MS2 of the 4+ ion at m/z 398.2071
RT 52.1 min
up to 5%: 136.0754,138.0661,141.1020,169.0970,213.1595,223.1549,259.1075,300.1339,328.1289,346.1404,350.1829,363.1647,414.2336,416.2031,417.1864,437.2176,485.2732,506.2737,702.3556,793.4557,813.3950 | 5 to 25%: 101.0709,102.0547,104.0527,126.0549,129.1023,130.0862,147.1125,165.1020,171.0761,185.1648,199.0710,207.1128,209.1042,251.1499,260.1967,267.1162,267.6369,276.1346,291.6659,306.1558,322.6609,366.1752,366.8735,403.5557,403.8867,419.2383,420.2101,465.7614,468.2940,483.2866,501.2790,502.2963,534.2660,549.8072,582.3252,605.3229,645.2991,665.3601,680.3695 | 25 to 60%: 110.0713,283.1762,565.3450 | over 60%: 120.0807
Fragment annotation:
imm Q: 101.07
a1: 102.05
imm H: 110.07
imm F: 120.08
y1-H2O: 129.10
y1-NH3: 130.09
internal PA-CO: 141.10
y1: 147.11
internal PA: 169.10
b2-H2O: 199.07
internal AH: 209.10
internal HI-CO: 223.15
internal HI: 251.15
y2: 260.20
internal FQ: 276.13
y5^2: 283.18
internal PAH: 306.16
b3-H2O: 346.14
internal SFQ: 363.16
internal HID: 366.18
y10^3: 366.87
internal PAHI: 419.24
y8^2: 465.76
y4: 468.29
y9^2: 501.28
internal PAHID: 534.27
y10^2: 549.81
y5: 565.35
y11-NH3^2: 605.32
y6: 680.37
y7: 793.46
Putative peptide: ESFQPAHIDPAHLK, 99%
Mods: none
Formula: C72H108N20O21
Monoisotopic mass: 1588.7998 Da
Share of listed intensity explained: 60%
Bond coverage: 9 of 13
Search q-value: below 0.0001
Precursor neutral mass: 1588.799 Da

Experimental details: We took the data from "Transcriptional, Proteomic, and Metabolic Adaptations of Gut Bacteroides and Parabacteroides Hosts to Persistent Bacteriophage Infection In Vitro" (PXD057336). Protease used: trypsin. Mass spectrometer: Orbitrap Exploris 480. Fragmentation method: HCD.